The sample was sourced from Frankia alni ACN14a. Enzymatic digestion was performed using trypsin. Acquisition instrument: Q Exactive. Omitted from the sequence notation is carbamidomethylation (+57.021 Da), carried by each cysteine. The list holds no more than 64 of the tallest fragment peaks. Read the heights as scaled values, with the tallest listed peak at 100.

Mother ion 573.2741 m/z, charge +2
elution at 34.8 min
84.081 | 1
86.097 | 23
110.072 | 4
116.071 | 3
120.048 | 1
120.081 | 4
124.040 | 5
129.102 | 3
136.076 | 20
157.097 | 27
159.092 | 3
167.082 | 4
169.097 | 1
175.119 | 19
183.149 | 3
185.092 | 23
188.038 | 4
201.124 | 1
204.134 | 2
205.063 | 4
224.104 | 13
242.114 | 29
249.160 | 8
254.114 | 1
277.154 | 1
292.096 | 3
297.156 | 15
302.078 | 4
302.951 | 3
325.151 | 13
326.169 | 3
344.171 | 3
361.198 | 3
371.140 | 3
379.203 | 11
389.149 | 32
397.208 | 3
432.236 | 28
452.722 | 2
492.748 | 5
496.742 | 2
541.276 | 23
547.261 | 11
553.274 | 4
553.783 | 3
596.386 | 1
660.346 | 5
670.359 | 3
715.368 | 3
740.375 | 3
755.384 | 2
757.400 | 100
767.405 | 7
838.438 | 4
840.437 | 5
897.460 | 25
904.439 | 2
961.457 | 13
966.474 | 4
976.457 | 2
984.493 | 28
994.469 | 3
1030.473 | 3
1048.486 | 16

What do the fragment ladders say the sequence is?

The precursor sits at m/z 573.2741 with charge 2+, so the neutral mass is 1144.534 Da.

y ladder, starting at 19.018 for water plus a proton, read from the C-terminus:
y1 175.119: +156.101 = R
y2 361.198: +186.079 = W
y3 432.236: +71.038 = A
y4 547.261: +115.025 = D
y5 660.346: +113.085 = L/I
y6 757.400: +97.054 = P
y7 904.439: +147.039 = M(+15.99)
y8 961.457: +57.018 = G
y9 1048.486: +87.029 = S
Last y -> MH+ (whole peptide): 97.05 = P

b series, read from the N-terminus, beginning at a proton (1.007):
b2 185.092: +184.085 = a gap consistent with P + S
b3 242.114: +57.022 = G
b4 389.149: +147.035 = M(+15.99)

The sequence assigned to this spectrum is PSGM[+15.9949]PIDAWR, and its computed mass is 1144.534 Da. The mass differences alone cannot distinguish L from I.

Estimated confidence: very high
Assignments: 86.097 is Imm-L/I, 157.097 is a2, 159.092 is Imm-W, 167.082 is b2-H2O, 175.119 is y1, 185.092 is b2, 205.063 is int GM[+15.9949], 224.104 is b3-H2O, 242.114 is b3, 292.096 is int SGM[+15.9949], 325.151 is b4-CH4SO, 326.169 is int PID, 344.171 is y2-NH3, 361.198 is y2, 371.140 is b4-H2O, 379.203 is y6++, 389.149 is b4, 397.208 is int PIDA, 432.236 is y3, 452.722 is y7++, 541.276 is p-CH4SO++, 547.261 is y4, 660.346 is y5, 740.375 is y6-NH3, 757.400 is y6, 840.437 is y7-CH4SO, 897.460 is y8-CH4SO, 904.439 is y7, 961.457 is y8, 984.493 is y9-CH4SO, 1030.473 is y9-H2O, 1048.486 is y9